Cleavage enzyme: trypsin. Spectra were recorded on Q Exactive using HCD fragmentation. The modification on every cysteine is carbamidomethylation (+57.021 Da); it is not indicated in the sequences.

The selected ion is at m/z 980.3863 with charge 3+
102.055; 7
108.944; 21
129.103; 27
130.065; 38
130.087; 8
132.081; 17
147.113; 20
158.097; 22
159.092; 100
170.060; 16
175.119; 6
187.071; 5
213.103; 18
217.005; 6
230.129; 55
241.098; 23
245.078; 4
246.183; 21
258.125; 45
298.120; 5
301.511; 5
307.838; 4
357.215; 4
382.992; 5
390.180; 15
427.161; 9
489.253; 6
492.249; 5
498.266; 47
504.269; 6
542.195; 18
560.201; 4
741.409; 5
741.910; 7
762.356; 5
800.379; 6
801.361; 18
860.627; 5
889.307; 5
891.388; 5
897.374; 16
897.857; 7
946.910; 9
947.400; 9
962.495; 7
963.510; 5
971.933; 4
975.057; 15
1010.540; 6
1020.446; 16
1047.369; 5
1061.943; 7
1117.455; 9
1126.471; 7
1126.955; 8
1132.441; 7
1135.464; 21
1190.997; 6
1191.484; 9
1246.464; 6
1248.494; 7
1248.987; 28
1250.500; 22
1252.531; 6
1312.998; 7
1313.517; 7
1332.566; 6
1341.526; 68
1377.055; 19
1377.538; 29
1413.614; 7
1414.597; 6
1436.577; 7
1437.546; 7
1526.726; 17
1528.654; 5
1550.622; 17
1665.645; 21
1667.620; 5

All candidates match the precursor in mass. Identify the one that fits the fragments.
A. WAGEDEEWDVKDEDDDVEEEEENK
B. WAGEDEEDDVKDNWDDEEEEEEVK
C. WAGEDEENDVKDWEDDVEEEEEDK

Option B, WAGEDEEDDVKDNWDDEEEEEEVK.

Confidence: 99%
Peak labels: Imm-E = 102.06 | y1-H2O = 129.10 | y1-NH3 = 130.09 | y1 = 147.11 | Imm-W = 159.09 | internal GE = 187.07 | a2 = 230.13 | internal ED = 245.08 | y2 = 246.18 | b2 = 258.13 | y3-H2O = 357.22 | y4 = 504.27 | y6 = 762.36 | y7 = 891.39 | y14++ = 897.37 | y15++ = 946.91 | y8 = 1020.45 | b9 = 1047.37 | y17++ = 1061.94 | y9-H2O = 1117.46 | y18++ = 1126.47 | y9 = 1135.46 | y20++ = 1248.49 | y10 = 1250.50 | y22++ = 1341.53 | y23++ = 1377.06 | y11 = 1436.58 | y12 = 1550.62 | y13 = 1665.65